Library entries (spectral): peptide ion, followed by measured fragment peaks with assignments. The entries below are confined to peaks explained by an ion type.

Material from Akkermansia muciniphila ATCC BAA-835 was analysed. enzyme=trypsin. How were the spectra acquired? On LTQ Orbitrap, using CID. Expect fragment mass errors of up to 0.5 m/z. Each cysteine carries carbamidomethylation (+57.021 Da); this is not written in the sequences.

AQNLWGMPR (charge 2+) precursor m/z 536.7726
199.8 151 b2
272.1 608 y2
314.1 216 b3
399.2 161 a4
403.4 193 y3
410.1 67 b4-NH3
427.1 436 b4
428.0 28 b4 isotope
460.2 606 y4
528.1 692 precursor-H2O^2
646.3 899 y5
653.1 139 b6-NH3
670.2 140 b6
759.5 194 y6
801.2 543 b7
856.3 42 y7-NH3
873.3 999 y7
874.3 84 y7 isotope
Match confidence: 0.99

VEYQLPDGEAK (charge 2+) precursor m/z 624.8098
347.1 111 y3
392.0 122 b3
510.7 239 y9^2
615.3 395 precursor-H2O^2
633.2 122 b5
729.1 764 y7
1020.2 999 y9
Match confidence: 0.95